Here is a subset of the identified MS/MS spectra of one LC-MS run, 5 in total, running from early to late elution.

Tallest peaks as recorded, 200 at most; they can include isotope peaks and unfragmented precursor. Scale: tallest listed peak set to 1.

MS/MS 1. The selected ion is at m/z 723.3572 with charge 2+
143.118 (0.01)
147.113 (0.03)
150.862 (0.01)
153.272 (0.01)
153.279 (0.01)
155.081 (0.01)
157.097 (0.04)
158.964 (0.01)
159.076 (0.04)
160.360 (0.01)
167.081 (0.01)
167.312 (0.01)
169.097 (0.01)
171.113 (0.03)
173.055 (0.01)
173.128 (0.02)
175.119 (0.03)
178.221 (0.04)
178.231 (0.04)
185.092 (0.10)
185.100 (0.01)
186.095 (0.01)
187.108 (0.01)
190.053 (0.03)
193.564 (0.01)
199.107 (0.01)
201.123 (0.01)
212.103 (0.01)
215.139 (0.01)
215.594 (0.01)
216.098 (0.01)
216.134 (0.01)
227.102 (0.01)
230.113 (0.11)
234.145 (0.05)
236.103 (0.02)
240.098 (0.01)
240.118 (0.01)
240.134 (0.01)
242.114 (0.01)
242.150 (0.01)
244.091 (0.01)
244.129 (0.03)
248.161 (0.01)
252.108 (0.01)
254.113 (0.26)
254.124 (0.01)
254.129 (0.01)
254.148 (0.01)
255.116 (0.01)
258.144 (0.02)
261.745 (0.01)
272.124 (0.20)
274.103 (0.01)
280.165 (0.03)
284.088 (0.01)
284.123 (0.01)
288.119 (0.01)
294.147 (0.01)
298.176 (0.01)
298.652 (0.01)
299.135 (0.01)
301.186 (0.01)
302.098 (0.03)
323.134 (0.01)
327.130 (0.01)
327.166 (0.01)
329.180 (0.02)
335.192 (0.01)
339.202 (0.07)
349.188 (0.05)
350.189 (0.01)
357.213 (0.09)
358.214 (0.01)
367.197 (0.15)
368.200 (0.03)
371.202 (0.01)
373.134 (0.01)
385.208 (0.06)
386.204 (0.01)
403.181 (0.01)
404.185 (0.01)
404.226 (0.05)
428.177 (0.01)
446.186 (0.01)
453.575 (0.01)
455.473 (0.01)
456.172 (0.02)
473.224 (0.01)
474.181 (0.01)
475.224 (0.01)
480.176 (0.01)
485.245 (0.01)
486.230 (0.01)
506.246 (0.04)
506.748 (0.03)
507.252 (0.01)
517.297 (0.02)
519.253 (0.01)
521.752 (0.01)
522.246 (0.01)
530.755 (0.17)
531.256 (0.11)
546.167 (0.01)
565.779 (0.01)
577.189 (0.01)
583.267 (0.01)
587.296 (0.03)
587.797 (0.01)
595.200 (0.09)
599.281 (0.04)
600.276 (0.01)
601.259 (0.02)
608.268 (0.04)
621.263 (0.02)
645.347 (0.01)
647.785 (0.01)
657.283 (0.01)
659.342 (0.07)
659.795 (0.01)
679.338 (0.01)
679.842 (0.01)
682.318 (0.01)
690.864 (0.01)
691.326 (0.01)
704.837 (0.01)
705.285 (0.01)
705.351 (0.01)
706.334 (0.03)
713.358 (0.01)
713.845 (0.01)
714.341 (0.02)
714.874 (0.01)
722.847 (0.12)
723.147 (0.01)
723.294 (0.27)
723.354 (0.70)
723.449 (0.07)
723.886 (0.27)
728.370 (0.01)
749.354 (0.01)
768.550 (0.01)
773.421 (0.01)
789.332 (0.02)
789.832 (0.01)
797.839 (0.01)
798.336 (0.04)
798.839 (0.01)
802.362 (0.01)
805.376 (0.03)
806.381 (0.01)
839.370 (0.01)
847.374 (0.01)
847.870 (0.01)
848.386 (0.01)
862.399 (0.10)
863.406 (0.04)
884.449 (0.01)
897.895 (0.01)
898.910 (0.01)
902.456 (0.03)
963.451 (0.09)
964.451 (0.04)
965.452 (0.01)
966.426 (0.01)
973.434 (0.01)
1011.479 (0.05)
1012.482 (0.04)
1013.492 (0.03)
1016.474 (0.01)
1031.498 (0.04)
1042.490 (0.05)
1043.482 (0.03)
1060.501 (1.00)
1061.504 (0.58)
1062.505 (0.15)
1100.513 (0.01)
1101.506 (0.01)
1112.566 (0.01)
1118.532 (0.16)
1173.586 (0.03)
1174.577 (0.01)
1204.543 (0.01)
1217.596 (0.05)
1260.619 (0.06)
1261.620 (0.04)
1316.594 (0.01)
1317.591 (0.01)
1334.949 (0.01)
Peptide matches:
* SPSLPTGGTQDQTR selected as M+1	confident
Peak assignments: 1060.501 y10+; 1061.504 y10+ isotope; 254.113 b3-H2O+; 272.124 b3+; 530.755 y10++; 367.197 b4-H2O+; 1062.505 y10+ 2nd isotope; 531.256 y10++ isotope; 230.113 internal-TQ; 862.399 y8+; 185.092 b2+; 963.451 y9+; 357.213 a4+; 1260.619 y12+; 385.208 b4+; 404.226 y3+; 1042.490 y10-H2O+; 159.076 internal-TG; 863.406 y8+ isotope; 157.097 a2+; 964.451 y9+ isotope; 1261.620 y12+ isotope; 175.119 y1+; 587.296 y11++; 171.113 internal-PT-CO; 805.376 y7+; 244.129 a3+; 1173.586 y11+; 368.200 b4-H2O+ isotope; 280.165 internal-PSL-H2O; 714.341 parent-NH3++; 173.128 internal-SL-CO; 679.338 y13++; 201.123 internal-SL; 713.845 parent-H2O++; 358.214 a4+ isotope; 298.176 internal-PSL; 216.098 internal-TGG; 167.081 b2-H2O+; 679.842 y13++ isotope; 199.107 internal-PT; 212.103 internal-TQ-H2O; 522.246 y10-NH3++; 519.253 y4+; 806.381 y7+ isotope; 473.224 y9-H2O++; 965.452 y9+ 2nd isotope; 521.752 y10-H2O++; 587.797 y11++ isotope; 244.091 internal-QD; 186.095 b2+ isotope

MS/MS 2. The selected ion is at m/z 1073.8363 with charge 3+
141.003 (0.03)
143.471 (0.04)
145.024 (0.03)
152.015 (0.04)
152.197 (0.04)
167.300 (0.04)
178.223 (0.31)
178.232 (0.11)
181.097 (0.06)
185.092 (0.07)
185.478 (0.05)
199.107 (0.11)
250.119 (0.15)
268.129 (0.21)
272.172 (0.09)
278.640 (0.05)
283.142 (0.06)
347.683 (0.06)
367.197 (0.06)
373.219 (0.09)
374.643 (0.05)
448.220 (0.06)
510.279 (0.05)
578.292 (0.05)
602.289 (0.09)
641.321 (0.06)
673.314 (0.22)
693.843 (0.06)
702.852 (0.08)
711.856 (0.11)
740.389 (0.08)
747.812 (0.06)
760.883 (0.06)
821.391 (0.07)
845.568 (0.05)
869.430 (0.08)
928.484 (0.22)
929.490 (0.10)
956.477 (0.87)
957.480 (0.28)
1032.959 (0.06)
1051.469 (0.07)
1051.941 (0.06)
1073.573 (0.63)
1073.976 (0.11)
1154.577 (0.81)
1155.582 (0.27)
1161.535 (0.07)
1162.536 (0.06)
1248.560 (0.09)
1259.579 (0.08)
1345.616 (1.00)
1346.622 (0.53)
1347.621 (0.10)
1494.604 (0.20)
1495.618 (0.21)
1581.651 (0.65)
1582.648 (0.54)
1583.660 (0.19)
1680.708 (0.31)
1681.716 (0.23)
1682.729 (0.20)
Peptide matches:
* TEQSRPTGVPTPTSVVSC[Methylthio]PSYEEVMHTPR selected as M+1	confident
Peak assignments: 1345.616 y11+; 956.477 b9+; 1154.577 b11+; 1581.651 y13+; 1582.648 y13+ isotope; 1346.622 y11+ isotope; 1680.708 y14+; 957.480 b9+ isotope; 1155.582 b11+ isotope; 1681.716 y14+ isotope; 673.314 y11++; 928.484 a9+; 1495.618 y12+ isotope; 1682.729 y14+ 2nd isotope; 1494.604 y12+; 1583.660 y13+ 2nd isotope; 199.107 internal-PT; 711.856 b14-NH3++; 929.490 a9+ isotope; 1347.621 y11+ 2nd isotope; 1248.560 y10+; 602.289 b5+; 272.172 y2+; 373.219 y3+; 740.389 y6+; 869.430 y7+; 1161.535 y9+; 185.092 internal-PS; 760.883 b15-H2O++; 1162.536 y9+ isotope; 1032.959 y18++; 747.812 y12++; 181.097 internal-PT-H2O; 641.321 y5+; 510.279 y4+

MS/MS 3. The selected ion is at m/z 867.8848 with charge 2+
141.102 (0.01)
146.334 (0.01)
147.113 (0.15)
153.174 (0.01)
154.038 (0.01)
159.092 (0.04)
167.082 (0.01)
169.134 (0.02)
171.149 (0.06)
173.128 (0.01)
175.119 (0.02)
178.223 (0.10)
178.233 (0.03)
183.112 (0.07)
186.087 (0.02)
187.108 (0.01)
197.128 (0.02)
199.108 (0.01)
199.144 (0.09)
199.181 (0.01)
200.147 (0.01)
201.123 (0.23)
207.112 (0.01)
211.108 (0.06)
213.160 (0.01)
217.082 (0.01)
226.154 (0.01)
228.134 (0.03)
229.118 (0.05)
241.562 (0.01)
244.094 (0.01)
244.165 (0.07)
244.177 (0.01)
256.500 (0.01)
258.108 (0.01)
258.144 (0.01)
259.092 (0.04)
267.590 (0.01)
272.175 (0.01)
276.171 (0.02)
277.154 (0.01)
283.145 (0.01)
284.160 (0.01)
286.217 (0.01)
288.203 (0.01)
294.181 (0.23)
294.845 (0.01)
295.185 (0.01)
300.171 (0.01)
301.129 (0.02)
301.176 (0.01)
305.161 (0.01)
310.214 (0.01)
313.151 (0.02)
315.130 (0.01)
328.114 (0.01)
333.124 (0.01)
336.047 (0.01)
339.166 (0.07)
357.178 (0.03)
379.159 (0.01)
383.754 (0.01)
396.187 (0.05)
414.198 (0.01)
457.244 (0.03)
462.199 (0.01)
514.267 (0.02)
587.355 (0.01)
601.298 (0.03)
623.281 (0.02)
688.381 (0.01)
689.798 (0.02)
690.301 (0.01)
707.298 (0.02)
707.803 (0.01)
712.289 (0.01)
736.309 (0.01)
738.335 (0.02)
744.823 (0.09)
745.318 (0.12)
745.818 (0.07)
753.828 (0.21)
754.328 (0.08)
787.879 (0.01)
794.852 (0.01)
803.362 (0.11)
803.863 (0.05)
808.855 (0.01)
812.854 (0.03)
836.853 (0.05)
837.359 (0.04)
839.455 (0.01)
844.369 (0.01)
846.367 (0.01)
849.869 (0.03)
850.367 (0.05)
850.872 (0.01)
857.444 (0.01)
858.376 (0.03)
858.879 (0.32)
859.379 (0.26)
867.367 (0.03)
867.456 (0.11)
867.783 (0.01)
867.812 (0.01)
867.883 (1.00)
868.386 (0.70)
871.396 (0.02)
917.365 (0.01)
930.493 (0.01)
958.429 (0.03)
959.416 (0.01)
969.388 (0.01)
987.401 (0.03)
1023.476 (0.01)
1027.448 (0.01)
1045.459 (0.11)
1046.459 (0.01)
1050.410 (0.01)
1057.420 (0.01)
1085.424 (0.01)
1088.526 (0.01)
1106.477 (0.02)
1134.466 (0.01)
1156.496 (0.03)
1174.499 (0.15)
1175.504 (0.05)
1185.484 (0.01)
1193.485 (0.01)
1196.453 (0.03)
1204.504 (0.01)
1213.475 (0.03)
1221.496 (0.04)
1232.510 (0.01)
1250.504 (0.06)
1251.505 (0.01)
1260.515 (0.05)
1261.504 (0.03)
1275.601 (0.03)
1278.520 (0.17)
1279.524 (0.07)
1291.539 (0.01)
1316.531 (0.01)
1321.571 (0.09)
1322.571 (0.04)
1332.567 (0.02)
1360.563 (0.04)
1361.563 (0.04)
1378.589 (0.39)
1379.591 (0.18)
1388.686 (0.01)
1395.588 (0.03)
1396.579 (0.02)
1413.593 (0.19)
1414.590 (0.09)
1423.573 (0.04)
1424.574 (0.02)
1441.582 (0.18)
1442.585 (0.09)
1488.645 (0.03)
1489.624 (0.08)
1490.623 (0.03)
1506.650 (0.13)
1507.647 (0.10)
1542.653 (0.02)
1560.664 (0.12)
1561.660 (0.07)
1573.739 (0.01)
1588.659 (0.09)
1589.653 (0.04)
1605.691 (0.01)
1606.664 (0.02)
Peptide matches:
* EVQGFESSTFSGYFK and a sodium ion in place of a proton (+21.982 Da), position not fixed by the fragments	probable
Peak assignments: 867.883 parent++; 868.386 parent++ isotope; 1378.589 y12+; 858.879 parent-H2O++; 859.379 parent-H2O++ isotope; 294.181 y2+; 201.123 a2+; 753.828 y13++; 1413.593 a13+; 1441.582 b13+; 1379.591 y12+ isotope; 1278.520 b12+; 147.113 y1+; 1174.499 y10+; 1506.650 y13+; 1560.664 a14+; 745.318 y13-NH3++; 803.362 y14++; 1507.647 y13+ isotope; 744.823 y13-H2O++; 1414.590 a13+ isotope; 1588.659 b14+; 1321.571 y11+; 1442.585 b13+ isotope; 754.328 y13++ isotope; 1489.624 y13-NH3+; 1561.660 a14+ isotope; 1279.524 b12+ isotope; 339.166 b3-H2O+; 745.818 y13-NH3++ isotope; 211.108 b2-H2O+; 229.118 b2+; 1175.504 y10+ isotope; 803.863 y14++ isotope; 396.187 b4-H2O+; 1260.515 b12-H2O+; 1361.563 y12-NH3+; 1423.573 b13-H2O+; 1589.653 b14+ isotope; 1322.571 y11+ isotope; 1221.496 b11+; 457.244 y3+; 1490.623 y13-NH3+ isotope; 1156.496 y10-H2O+; 357.178 b3+; 601.298 y5+; 228.134 internal-VQ; 1488.645 y13-H2O+; 987.401 b9+; 1424.574 b13-H2O+ isotope; 514.267 y4+; 1106.477 a10+; 186.087 internal-QG; 689.798 y12++; 276.171 y2-H2O+; 1134.466 b10+; 712.289 b6+; 414.198 b4+; 1023.476 y9+; 277.154 y2-NH3+; 969.388 b9-H2O+; 794.852 y14-NH3++; 690.301 y12++ isotope; 295.185 y2+ isotope

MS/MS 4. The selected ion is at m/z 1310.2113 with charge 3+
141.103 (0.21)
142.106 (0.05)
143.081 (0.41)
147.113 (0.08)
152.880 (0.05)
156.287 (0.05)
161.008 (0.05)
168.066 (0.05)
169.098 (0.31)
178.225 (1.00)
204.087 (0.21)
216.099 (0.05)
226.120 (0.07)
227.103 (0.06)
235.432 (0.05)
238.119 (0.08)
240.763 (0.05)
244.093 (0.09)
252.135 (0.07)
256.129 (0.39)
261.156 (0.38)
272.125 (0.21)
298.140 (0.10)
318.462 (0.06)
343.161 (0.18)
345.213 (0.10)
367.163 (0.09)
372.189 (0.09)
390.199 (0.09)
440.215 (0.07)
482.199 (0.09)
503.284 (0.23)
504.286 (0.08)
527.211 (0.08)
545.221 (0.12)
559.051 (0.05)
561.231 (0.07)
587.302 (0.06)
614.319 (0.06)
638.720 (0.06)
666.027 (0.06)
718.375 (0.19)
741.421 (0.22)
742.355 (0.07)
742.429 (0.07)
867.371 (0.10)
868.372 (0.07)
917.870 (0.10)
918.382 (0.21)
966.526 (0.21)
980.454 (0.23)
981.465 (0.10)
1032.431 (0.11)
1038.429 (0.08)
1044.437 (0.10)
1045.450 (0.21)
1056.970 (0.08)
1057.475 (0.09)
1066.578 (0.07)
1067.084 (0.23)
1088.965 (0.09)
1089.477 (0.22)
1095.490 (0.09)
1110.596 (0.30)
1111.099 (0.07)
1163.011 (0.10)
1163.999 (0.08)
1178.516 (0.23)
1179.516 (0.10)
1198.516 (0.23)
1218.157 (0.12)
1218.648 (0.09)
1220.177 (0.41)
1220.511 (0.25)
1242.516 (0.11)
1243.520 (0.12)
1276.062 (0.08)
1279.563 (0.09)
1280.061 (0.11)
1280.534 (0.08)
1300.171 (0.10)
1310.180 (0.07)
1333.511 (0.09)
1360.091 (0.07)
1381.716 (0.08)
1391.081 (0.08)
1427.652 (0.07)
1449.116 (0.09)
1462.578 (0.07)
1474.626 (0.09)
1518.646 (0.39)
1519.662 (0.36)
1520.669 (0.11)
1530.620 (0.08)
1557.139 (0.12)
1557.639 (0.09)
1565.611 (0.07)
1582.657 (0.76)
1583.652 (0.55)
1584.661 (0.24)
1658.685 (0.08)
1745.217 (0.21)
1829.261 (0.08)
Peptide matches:
* AAEPASSSDTDDDDNLFLTQHDPQDM[Oxidation]DLC[Methylthio]SQLENK selected as M+1	probable
* AAEPASSSDTDDDDN[Deamidated]LFLTQHDPQDM[Oxidation]DLC[Methylthio]SQLENK	unlikely
A deamidated peptide is hard to tell from a heavier isotope of the unmodified one.
Peak assignments under the best match: 1582.657 y13+; 1583.652 y13+ isotope; 143.081 b2+; 256.129 internal-PAS; 261.156 y2+; 1584.661 y13+ 2nd isotope; 503.284 y4+; 1178.516 y10-CH4SO+; 980.454 y8+; 272.125 b3+; 718.375 y6+; 343.161 internal-DNL; 545.221 internal-PASSSD; 1243.520 y10+ isotope; 1242.516 y10+; 298.140 internal-AEP; 981.465 y8+ isotope; 917.870 y15++; 867.371 y7+; 1179.516 y10-CH4SO+ isotope; 390.199 y3+; 1095.490 y9+; 1088.965 y18++; 372.189 y3-H2O+; 482.199 internal-TQHD; 1057.475 y18-CH4SO++ isotope; 1276.062 y21++; 238.119 internal-PAS-H2O; 504.286 y4+ isotope; 147.113 y1+; 1056.970 y18-CH4SO++; 1391.081 y23++; 1565.611 y13-NH3+; 440.215 b5+; 868.372 y7+ isotope; 614.319 y5-NH3+

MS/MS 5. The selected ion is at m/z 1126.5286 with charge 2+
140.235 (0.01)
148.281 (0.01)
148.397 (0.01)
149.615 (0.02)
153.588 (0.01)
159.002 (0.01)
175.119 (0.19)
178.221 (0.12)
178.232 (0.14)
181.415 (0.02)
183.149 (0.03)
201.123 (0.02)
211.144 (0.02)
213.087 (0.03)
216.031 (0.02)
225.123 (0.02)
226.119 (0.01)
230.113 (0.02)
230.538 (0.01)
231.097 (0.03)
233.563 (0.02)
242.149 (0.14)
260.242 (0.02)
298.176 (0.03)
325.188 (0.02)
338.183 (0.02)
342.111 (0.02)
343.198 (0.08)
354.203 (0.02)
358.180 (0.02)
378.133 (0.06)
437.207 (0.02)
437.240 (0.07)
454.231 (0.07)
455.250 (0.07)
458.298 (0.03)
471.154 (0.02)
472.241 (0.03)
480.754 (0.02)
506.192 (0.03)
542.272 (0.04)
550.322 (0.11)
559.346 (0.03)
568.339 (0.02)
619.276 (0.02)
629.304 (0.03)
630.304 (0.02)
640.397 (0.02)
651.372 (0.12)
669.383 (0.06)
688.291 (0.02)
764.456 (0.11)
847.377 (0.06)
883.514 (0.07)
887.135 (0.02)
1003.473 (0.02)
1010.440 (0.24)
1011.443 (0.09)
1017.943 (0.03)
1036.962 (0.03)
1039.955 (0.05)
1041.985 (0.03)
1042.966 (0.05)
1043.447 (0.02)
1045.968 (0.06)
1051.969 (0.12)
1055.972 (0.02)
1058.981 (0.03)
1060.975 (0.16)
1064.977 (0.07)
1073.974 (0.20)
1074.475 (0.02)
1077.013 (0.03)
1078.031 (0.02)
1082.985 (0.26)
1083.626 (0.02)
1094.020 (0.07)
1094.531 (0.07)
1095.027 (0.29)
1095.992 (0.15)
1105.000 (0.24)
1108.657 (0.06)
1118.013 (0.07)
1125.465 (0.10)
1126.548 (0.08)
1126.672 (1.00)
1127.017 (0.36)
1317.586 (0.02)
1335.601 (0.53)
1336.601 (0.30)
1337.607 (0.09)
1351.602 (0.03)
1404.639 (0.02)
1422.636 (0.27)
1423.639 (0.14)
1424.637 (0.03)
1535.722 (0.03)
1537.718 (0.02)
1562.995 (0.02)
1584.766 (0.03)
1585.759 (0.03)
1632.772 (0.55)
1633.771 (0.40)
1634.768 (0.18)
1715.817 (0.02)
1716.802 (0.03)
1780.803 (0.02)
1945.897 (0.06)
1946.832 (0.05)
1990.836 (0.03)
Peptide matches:
* IQTEM[Oxidation]PLSPIDYSMSGFYR selected as M+1	confident
Peak assignments: 1632.772 y14+; 1335.601 y11+; 1633.771 y14+ isotope; 1336.601 y11+ isotope; 1422.636 y12+; 1010.440 y8+; 175.119 y1+; 1634.768 y14+ 2nd isotope; 1060.975 y18-NH3++; 242.149 b2+; 1423.639 y12+ isotope; 1011.443 y8+ isotope; 1337.607 y11+ 2nd isotope; 343.198 b3+; 454.231 b4-H2O+; 1094.020 parent-CH4SO++; 1094.531 parent-CH4SO++ isotope; 1945.897 y17-CH4SO+; 378.133 internal-TEM[Oxidation]; 847.377 y7+; 542.272 y4+; 1424.637 y12+ 2nd isotope; 506.192 internal-QTEM[Oxidation]; 629.304 y5+; 298.176 internal-PLS; 1535.722 y13+; 472.241 b4+; 325.188 b3-H2O+; 358.180 internal-M[Oxidation]PL; 1317.586 y11-H2O+; 1715.817 y15-CH4SO+; 619.276 b5+; 225.123 b2-NH3+; 630.304 y5+ isotope; 338.183 y2+

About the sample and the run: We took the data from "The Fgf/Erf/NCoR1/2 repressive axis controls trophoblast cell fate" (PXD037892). Origin (species): Mus musculus. The sample: strain: TSGFP trophoblast stem cell line; material: trophoblast stem cells; genotype: Tbl1x-3xFlag overexpression; treatment: PD0325901; dose: 3 µM; extract: anti-FLAG co-immunoprecipitation of nuclear extract, on-bead digest; method: Orbitrap Fusion Lumos. The protease here was trypsin. Tandem mass spectra were obtained by HCD.